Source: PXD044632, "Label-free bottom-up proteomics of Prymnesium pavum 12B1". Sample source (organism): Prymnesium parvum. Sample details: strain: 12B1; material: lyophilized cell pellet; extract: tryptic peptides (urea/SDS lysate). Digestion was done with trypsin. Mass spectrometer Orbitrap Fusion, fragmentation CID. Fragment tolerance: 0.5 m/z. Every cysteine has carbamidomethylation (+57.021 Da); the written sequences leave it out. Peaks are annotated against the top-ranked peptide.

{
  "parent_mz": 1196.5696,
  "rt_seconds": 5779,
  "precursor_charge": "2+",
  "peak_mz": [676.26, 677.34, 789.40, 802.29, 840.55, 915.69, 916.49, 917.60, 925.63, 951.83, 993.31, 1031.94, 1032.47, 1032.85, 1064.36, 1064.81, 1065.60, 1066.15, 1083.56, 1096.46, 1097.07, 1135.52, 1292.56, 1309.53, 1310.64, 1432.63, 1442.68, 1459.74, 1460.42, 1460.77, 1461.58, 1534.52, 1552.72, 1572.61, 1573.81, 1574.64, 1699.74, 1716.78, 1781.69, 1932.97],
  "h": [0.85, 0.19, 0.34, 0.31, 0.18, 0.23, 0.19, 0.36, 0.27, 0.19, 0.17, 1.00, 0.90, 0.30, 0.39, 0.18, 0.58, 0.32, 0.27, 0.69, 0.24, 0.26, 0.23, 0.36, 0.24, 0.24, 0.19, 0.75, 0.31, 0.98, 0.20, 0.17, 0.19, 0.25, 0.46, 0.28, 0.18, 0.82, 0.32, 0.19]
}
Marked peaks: 676.26 [y5], 789.40 [y6], 917.60 [y7], 1064.36 [y8], 1135.52 [y9], 1309.53 [y11], 1552.72 [y13], 1781.69 [y15], 1031.94 [y18++], 1096.46 [y19++], 840.55 [b8], 1083.56 [b10], 1716.78 [b16], 1292.56 [y11-NH3], 1534.52 [y13-H2O], 1699.74 [b16-NH3], 677.34 [y5 13C], 1310.64 [y11 13C]
Suggested sequence: SIEPALNDNESSAFQISQWQK 0.99
Molecular formula: C104H158N28O37
Mass error: -4.0 ppm
Explained intensity: 48%
Bond coverage: 10 of 20
Residues the ladder does not order: S1-I2, P4-L6, N7-D8, N9-E10, S17-K21